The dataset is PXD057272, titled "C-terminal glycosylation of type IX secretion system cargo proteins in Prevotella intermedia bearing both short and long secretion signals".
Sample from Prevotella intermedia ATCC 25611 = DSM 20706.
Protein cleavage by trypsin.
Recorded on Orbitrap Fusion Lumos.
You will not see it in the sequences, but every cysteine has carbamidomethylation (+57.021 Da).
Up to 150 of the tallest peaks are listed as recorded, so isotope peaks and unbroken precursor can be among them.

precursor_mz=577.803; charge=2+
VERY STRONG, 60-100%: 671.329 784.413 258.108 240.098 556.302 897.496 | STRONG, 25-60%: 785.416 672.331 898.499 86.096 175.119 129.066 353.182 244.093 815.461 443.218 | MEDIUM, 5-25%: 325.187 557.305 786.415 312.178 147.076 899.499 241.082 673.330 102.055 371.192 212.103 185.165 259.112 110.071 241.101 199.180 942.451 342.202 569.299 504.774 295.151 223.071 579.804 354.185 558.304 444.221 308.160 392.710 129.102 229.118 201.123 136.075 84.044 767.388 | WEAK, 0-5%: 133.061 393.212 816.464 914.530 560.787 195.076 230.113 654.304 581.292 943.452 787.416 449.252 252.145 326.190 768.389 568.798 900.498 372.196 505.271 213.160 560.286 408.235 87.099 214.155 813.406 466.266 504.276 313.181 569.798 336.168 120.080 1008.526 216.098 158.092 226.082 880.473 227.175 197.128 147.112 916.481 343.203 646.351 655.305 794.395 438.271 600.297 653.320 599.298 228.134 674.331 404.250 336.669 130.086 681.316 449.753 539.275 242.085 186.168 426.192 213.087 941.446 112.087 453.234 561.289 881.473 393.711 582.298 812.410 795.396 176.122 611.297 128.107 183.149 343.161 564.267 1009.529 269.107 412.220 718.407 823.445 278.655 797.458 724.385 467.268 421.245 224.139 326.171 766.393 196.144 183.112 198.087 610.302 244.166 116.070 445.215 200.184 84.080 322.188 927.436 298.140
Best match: EQIIDLMHR
Confidence: near certain, 99%
Theoretical neutral mass: 1153.5914 Da
Matched intensity: 75%
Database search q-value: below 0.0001
Precursor neutral mass: 1153.591 Da
Residues the ladder does not order: E1-Q2
Fragment matches: 84.044 (E-H2O immonium), 86.096 (L/I immonium), 87.099 (L/I immonium 13C), 102.055 (a1), 110.071 (H immonium), 112.087 (R-NH3 immonium), 158.092 (y1-NH3), 175.119 (y1), 176.122 (y1 13C), 199.180 (internal-II-CO), 200.184 (internal-II-CO 13C), 201.123 (internal-ID-CO), 227.175 (internal-II), 229.118 (internal-ID), 230.113 (a2), 240.098 (b2-H2O), 241.082 (b2-NH3), 241.101 (b2-H2O 13C), 242.085 (b2-NH3 13C), 258.108 (b2), 259.112 (b2 13C), 269.107 (internal-MH), 278.655 (y4^2), 295.151 (y2-NH3), 312.178 (y2), 313.181 (y2 13C), 336.168 (y5^2), 336.669 (y5^2 13C), 342.202 (internal-IID), 343.203 (internal-IID 13C), 353.182 (b3-H2O), 354.185 (b3-H2O 13C), 371.192 (b3), 372.196 (b3 13C), 392.710 (y6^2), 393.212 (y6^2 13C), 393.711 (y6^2 13C2), 426.192 (y3-NH3), 443.218 (y3), 444.221 (y3 13C), 449.252 (y7^2), 449.753 (y7^2 13C), 466.266 (b4-H2O), 467.268 (b4-H2O 13C), 504.276 (y8-H2O^2), 539.275 (y4-NH3), 556.302 (y4), 557.305 (y4 13C), 558.304 (y4 13C2), 568.798 (precursor-H2O^2), 581.292 (b5-H2O), 582.298 (b5-H2O 13C), 599.298 (b5), 653.320 (y5-H2O), 654.304 (y5-NH3), 655.305 (y5-NH3 13C), 671.329 (y5), 672.331 (y5 13C), 673.330 (y5 13C2), 674.331 (y5 13C3), 767.388 (y6-NH3), 768.389 (y6-NH3 13C), 784.413 (y6), 785.416 (y6 13C), 786.415 (y6 13C2), 787.416 (y6 13C3), 880.473 (y7-NH3), 881.473 (y7-NH3 13C), 897.496 (y7), 898.499 (y7 13C), 899.499 (y7 13C2), 900.498 (y7 13C3), 1008.526 (y8-NH3), 1009.529 (y8-NH3 13C)